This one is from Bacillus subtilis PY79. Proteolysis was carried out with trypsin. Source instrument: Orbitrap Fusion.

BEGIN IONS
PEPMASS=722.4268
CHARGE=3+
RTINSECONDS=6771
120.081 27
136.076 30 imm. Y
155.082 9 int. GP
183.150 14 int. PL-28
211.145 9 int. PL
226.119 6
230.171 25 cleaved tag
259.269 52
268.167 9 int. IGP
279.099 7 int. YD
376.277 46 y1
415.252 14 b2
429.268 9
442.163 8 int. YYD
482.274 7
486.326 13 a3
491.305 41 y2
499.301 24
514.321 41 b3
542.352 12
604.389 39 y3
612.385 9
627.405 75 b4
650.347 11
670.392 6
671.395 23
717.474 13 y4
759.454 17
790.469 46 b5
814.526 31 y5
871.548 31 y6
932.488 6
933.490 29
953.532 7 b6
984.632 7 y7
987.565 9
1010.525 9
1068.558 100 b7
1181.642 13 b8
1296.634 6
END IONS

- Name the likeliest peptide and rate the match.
  [TMT6plex]-ANVLYYDIIGPLIDK[TMT6plex]
Confidence in the match: very high

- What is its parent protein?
  Putative pyruvate, phosphate dikinase regulatory protein (yqfL, P54470), residues 83 to 97.

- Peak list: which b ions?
  b2, b3, b4, b5, b6, b7 and b8.

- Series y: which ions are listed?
  y1, y2, y3, y4, y5, y6 and y7.

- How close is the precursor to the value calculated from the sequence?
  m/z calculated: 722.4256. Resulting error: +1.7 ppm.